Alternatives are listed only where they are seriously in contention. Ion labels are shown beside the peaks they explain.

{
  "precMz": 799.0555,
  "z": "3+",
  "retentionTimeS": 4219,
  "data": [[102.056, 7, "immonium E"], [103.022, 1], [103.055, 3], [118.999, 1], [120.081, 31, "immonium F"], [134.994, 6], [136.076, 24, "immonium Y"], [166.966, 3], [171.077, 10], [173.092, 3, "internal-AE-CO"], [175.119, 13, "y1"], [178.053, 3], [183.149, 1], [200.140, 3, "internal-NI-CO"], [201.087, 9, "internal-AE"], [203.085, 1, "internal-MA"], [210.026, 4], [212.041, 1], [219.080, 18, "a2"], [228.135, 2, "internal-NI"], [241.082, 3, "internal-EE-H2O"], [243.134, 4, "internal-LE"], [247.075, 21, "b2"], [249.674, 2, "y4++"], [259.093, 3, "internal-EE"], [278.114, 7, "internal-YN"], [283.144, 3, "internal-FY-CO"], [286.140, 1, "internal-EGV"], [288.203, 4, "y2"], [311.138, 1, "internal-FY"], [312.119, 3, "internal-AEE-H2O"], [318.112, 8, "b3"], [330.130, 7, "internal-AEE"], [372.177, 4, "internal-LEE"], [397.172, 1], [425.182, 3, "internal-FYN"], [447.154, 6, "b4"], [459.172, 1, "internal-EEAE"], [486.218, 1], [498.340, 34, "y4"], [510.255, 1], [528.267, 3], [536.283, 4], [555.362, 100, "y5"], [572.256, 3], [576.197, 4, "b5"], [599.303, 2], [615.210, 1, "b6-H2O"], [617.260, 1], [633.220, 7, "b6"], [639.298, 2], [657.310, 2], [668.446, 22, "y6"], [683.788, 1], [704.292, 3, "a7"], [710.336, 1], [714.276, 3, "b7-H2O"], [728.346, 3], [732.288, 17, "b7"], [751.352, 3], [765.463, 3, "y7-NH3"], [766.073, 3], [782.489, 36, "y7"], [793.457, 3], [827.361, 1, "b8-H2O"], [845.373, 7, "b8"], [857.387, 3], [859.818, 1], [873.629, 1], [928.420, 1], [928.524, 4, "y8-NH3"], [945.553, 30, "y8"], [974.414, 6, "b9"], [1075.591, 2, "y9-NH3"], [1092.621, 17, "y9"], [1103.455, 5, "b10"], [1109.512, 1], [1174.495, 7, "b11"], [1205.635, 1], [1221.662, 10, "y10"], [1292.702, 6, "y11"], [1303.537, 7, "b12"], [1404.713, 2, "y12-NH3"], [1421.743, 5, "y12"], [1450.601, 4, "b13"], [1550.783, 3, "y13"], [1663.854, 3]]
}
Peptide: DMAEEGVLEEAEFYNIGPLIR
Certainty: very high
Monoisotopic mass: 2394.1413 Da | Precursor error: +1.4 ppm | Cleavages seen: 18 of 20 | From protein: BTB/POZ domain-containing protein KCTD17 (KCTD17, Q8N5Z5) | Location: 95-115

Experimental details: Derived from Homo sapiens. Conditions of this sample: strain: U2OS; material: cells; method: Q Exactive HF; fraction: F2. Proteolysis was carried out with trypsin. For these spectra the fragmentation method was HCD.